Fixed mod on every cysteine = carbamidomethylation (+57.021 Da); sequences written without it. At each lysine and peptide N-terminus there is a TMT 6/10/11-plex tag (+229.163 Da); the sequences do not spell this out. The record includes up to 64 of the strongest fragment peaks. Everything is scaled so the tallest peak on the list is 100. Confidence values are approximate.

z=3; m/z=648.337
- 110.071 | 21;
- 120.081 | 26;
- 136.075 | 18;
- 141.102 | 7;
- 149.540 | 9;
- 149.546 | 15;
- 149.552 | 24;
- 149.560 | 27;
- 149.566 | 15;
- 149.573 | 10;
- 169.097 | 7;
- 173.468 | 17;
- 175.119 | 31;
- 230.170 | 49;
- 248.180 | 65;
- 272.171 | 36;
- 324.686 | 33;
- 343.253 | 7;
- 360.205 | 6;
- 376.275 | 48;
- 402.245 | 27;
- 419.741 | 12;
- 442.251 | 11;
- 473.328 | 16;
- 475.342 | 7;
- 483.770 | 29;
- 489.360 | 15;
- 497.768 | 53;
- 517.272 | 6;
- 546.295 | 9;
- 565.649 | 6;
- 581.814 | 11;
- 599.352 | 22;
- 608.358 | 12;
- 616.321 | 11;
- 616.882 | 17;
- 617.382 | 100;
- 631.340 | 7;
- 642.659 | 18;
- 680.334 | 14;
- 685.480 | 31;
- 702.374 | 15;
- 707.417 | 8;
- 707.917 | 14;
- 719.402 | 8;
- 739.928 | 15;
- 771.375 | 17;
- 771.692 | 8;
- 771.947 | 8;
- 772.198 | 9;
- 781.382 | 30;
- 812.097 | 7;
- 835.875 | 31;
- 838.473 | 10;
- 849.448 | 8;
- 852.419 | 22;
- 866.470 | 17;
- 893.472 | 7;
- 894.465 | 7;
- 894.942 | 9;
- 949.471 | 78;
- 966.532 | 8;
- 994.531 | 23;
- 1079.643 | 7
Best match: RFN[+0.9840]AFQPATYDLNR - good
Theoretical neutral mass: 1941.9900 Da
Backbone bonds with an ion: 10 of 13
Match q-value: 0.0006
From protein: ATP synthase subunit d, mitochondrial (CTHT_0014470, G0S1Q8)
Taxon: Chaetomium thermophilum
Labelled peaks: {"immonium F": 120.081, "immonium Y": 136.075, "y1": 175.119, "cleaved tag": 230.170, "b3²⁺": 324.686, "b4²⁺": 360.205, "y3": 402.245, "b6²⁺": 497.768, "y4": 517.272, "b7²⁺": 546.295, "b8²⁺": 581.814, "b3-NH3": 631.340, "precursor-NH3³⁺": 642.659, "y5": 680.334, "b4-NH3": 702.374, "b4": 719.402, "b11²⁺": 771.375, "y6": 781.382, "a5": 838.473, "b5-NH3": 849.448, "y7": 852.419, "b5": 866.470, "y8": 949.471, "a6": 966.532, "b6": 994.531}

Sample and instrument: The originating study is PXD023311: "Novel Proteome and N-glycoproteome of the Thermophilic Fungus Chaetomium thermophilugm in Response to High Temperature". Sample from Thermochaetoides thermophila. The sample: strain: CGMCC 3.17990; material: mycelium; medium: CCM medium; time: 3 days growth; temperature: 30, 50 and 55 °C mixed in one TMT set; fraction: 15. The digestion used trypsin. The instrument was Q Exactive Plus, and the fragmentation method was HCD.